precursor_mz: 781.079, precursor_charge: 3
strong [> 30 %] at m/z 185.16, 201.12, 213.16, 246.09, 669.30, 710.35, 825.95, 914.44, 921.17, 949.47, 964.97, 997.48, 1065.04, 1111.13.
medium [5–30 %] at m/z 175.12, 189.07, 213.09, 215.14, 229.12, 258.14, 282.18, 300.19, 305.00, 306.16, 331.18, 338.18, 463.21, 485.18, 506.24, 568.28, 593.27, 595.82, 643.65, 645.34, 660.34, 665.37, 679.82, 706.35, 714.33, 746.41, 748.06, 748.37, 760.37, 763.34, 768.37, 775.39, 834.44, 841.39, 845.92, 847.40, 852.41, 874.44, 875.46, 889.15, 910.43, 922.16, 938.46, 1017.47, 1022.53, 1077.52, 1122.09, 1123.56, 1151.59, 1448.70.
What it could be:
1. VISLTHELEELQDKLSETEK: 99%
PTMs: none
Elemental formula: C101H169N25O38
Monoisotopic mass: 2340.2060 Da
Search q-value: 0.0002
Precursor neutral mass: 2340.215 Da
Order not shown by the fragments: V1-I2, E7-L8, E17-K20
Explained peaks: y4+ = 506.24, y5+ = 593.27, y6+ = 706.35, y7+ = 834.44, y8+ = 949.47, y9+ = 1077.52, y10++ = 595.82, y11++ = 660.34, y12+ = 1448.70, y14++ = 845.92, y15++ = 914.44, y16++ = 964.97, y18++ = 1065.04, y18+++ = 710.35, b2+ = 213.16, b3+ = 300.19, b9+ = 1022.53, b10+ = 1151.59, y2-H2O+ = 258.14, b3-H2O+ = 282.18, a2+ = 185.16, prec-NH3+++ = 775.39

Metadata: The protease here was trypsin. Measured on Q Exactive HF-X (HCD).